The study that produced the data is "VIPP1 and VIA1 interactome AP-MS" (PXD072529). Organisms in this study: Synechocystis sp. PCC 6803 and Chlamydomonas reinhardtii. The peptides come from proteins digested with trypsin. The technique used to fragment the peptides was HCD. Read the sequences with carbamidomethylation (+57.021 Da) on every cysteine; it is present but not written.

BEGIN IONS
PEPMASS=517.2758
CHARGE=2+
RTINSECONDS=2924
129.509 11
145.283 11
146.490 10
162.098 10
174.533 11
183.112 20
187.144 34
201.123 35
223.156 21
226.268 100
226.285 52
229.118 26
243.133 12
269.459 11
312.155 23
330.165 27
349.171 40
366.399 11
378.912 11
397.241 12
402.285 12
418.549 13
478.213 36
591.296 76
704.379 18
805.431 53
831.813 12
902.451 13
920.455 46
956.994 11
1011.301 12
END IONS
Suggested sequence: LDTIIESDK (prob. 99%)
PTMs: none
Explained intensity: 51%
Bonds covered: 6 of 8
Measured neutral mass: 1032.537 Da
Order not fixed by the main ion series: S7-K9
Peak assignments: 591.296: y(5)+, 805.431: y(7)+, 920.455: y(8)+, 349.171: y(3)+, 478.213: y(4)+, 201.123: a(2)+, 330.165: b(3)+, 229.118: b(2)+, 312.155: b(3)-H2O+, 704.379: y(6)+, 902.451: y(8)-H2O+, 243.133: internal IE